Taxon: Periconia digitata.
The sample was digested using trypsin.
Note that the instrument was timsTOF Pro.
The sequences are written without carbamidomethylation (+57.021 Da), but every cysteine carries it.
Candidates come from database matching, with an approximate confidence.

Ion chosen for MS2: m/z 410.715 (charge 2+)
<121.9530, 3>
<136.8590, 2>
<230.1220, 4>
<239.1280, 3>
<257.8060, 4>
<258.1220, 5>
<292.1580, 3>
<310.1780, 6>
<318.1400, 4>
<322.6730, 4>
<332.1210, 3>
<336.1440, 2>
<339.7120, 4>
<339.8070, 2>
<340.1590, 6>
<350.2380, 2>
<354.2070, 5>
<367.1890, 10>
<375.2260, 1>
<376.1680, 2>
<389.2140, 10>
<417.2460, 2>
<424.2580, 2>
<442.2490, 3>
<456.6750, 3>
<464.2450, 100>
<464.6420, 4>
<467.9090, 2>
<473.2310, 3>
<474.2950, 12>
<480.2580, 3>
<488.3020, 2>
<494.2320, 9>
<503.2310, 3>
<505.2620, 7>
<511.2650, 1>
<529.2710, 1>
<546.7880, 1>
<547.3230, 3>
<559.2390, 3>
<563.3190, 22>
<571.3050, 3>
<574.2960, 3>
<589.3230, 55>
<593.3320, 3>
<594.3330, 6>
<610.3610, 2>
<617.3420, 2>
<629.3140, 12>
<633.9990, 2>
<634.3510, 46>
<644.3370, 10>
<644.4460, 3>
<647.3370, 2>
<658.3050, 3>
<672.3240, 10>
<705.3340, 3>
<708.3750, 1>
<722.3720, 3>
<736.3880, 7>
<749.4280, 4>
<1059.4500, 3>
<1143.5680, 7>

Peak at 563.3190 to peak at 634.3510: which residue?
Between the peaks lies a gap of 71.0320, matching alanine (A), for which the residue mass is 71.0371.

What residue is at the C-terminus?
K (lysine).

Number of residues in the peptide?
Number of residues: 7.

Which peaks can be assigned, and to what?
310.1780 -> y2; 464.2450 -> y4; 563.3190 -> y5; 634.3510 -> y6; 258.1220 -> b2; 511.2650 -> b5

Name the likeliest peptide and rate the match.
WAVPGYK (0.95)

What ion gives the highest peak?
The ion observed at m/z 464.2450 is y4. It represents the last 4 residues (PGYK), charge 1+.

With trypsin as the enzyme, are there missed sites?
The peptide contains none.

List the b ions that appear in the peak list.
b2 and b5.